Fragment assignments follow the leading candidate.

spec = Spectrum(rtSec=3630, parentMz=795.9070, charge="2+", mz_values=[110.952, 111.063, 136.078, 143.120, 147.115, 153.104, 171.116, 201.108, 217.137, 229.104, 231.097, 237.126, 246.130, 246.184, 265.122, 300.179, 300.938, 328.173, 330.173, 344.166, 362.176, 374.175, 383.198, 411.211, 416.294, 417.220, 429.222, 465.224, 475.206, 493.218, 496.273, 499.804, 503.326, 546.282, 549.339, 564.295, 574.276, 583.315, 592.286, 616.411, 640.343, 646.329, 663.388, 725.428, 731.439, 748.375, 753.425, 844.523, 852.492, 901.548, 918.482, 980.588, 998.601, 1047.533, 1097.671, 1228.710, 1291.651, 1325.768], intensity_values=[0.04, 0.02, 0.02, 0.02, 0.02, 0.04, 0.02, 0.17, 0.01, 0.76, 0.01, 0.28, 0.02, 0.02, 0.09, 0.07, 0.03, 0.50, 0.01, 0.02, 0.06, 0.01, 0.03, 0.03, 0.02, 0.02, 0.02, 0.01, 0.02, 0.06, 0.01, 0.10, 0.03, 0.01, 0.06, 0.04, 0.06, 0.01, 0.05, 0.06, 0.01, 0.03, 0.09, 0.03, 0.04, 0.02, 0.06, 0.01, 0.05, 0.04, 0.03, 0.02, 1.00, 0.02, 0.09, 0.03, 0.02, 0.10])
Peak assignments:
| m/z | ion |
|---|---|
| 748.375 | y6 |
| 918.482 | y8 |
| 1047.533 | y9 |
| 1291.651 | y11 |
| 646.329 | y11^2+ |
| 171.116 | b2 |
| 153.104 | b2-H2O |
| 143.120 | a2 |
Leading candidate: GIEPFEGLAIMEER (0.90)
Chemical formula: C70H111N17O23S
Precursor mass error: +14.8 ppm
Matched intensity: 4%
Bonds covered: 5 of 13
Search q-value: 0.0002
Organism: Carnobacterium maltaromaticum
Residues the ladder does not order: G1-I2, P4-F5, G7-L8, A9-R14
Likely also present: TYPMVPGIDLSGIVK/2 at m/z 795.45, with y1 147.115, y2 246.184, b2 265.122, b3 362.176, y4 416.294, b4 493.218, y5 503.326, b5 592.286, y6 616.411, y7 731.439, y8 844.523, y9 901.548, y10 998.601, y11 1097.671, y12 1228.710, y13 1325.768

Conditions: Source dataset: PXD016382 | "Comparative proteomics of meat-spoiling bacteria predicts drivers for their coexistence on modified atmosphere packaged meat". Experimental condition: material: bacterial cells; medium: meat simulation medium; time: exponential growth phase. Protease: trypsin. Precursors were fragmented using HCD; instrument: Q Exactive HF-X.